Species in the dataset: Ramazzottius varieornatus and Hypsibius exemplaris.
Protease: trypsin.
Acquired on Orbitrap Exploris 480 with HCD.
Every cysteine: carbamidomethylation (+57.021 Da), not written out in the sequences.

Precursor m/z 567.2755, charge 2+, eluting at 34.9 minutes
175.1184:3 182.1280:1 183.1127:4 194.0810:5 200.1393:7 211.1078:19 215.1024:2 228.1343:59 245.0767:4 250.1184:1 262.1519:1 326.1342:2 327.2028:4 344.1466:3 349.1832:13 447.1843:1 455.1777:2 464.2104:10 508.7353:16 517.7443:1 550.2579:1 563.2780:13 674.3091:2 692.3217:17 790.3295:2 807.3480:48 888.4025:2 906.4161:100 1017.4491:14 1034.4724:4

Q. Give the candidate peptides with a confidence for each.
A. VQVDEVDSSR (very strong, 99%)

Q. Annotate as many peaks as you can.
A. 175.1184 [y1], 262.1519 [y2], 349.1832 [y3], 464.2104 [y4], 563.2780 [y5], 692.3217 [y6], 807.3480 [y7], 906.4161 [y8], 1034.4724 [y9], 517.7443 [y9(2+)], 228.1343 [b2], 327.2028 [b3], 447.1843 [y4-NH3], 674.3091 [y6-H2O], 888.4025 [y8-H2O], 1017.4491 [y9-NH3], 508.7353 [y9-H2O(2+)], 211.1078 [b2-NH3], 200.1393 [a2], 215.1024 [int(VD)], 245.0767 [int(DE)], 326.1342 [int(VDE-H2O)], 344.1466 [int(VDE)]

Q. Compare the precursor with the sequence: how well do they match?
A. Computed m/z 567.2753, giving +0.4 ppm error.

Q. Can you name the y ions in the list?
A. y1, y2, y3, y4, y5, y6, y7, y8 and y9.

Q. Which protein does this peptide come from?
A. Lipoprotein (RvY_12766-1, A0A1D1VUA9, Ramazzottius varieornatus), residues 118 to 127.

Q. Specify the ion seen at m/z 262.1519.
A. The ion at m/z 262.1519 is y2, corresponding to the last 2 residues (SR), charge 1+.